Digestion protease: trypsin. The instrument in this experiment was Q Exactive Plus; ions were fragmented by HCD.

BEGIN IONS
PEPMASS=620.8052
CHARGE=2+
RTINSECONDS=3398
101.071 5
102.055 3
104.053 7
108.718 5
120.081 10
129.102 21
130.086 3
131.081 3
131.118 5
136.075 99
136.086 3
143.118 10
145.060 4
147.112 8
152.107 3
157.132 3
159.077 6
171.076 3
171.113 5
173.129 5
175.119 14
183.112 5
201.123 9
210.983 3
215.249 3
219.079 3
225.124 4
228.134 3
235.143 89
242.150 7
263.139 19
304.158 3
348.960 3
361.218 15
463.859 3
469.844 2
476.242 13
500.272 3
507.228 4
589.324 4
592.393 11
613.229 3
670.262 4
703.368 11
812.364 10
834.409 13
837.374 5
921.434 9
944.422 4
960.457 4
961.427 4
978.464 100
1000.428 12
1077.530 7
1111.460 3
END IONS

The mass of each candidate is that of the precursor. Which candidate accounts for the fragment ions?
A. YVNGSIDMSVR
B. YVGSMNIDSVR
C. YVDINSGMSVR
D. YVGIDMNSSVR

Answer: B

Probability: 99%
Fragment assignments: y1+ (175.119), y3+ (361.218), y4+ (476.242), y5+ (589.324), y6+ (703.368), y7+ (834.409), y8+ (921.434), y9+ (978.464), y10+ (1077.530), b2+ (263.139), y9-H2O+ (960.457), y9-NH3+ (961.427), a2+ (235.143), GS internal (145.060), SM internal (219.079), NI internal (228.134), imm(M) (104.053), imm(Y) (136.075)